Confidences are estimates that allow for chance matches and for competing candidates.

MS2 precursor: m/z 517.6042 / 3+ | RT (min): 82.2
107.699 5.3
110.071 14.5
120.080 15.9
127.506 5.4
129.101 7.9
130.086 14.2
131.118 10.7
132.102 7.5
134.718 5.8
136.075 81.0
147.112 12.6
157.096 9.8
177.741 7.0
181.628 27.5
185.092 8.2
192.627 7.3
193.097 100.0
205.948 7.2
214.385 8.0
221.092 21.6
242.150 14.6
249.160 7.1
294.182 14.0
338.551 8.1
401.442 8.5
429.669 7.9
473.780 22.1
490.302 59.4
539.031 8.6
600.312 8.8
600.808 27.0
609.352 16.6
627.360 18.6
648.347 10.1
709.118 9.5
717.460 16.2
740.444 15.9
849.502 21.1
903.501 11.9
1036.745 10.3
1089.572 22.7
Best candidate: GYLQDAYIHPVFK (near certain, 99%)
Modified residues: none | Precursor error: -1.4 ppm | Bond coverage: 8 of 12 | Observed mass: 1549.791 Da
What each peak is: 110.071 [immonium H], 120.080 [immonium F], 129.101 [y1-H2O+], 130.086 [y1-NH3+], 136.075 [immonium Y], 147.112 [y1+], 193.097 [a2+], 221.092 [b2+], 242.150 [LQ internal], 294.182 [y2+], 490.302 [y4+], 600.312 [y10-H2O++], 600.808 [y10-NH3++], 627.360 [y5+], 740.444 [y6+], 903.501 [y7+], 1089.572 [y9+]

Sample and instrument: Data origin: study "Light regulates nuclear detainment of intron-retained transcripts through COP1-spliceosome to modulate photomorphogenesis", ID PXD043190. The sample analysed here came from Arabidopsis thaliana. Conditions of this sample: genotype: DCS1 overexpression (YFP tag); treatment: immunoprecipitation bait DCS1 (YFP tag). Enzymatic digestion was performed using trypsin. Acquisition details: instrument Orbitrap Fusion, fragmentation HCD.